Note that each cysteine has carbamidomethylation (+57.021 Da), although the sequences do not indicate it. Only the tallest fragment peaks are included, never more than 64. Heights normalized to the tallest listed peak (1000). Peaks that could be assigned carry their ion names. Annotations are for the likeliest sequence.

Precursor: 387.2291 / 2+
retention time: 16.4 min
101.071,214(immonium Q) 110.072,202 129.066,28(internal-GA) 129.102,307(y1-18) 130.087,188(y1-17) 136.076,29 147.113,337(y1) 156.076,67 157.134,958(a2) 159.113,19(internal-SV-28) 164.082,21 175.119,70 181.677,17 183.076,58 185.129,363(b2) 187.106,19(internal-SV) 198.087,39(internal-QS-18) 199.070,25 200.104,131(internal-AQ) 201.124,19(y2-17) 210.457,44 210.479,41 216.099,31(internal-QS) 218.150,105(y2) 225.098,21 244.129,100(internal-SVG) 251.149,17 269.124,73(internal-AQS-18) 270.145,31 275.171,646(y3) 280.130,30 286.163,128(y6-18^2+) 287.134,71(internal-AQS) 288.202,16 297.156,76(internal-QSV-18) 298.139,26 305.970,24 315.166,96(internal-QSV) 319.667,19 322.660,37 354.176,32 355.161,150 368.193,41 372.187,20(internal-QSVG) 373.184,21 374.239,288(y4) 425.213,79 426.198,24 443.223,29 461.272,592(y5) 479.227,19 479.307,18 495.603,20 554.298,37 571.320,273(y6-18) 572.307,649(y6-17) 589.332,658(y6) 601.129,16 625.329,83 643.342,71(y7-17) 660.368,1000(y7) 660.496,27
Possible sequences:
1. LAQSVGAK	0.99
Modifications: none | Calculated mass: 772.4443 Da | Matched intensity: 84% | Bond coverage: 7 of 7 | Source protein: Carbon monoxide dehydrogenase (cooS, Q18CR1) | Order not shown by the fragments: none

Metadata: Biological source: Clostridioides difficile 630. Sample details: strain: 630; material: spores; extract: total spore proteins, urea 8 M. Peptides were generated by digestion with trypsin. For these measurements the instrument was Q Exactive HF and fragmentation was done by HCD.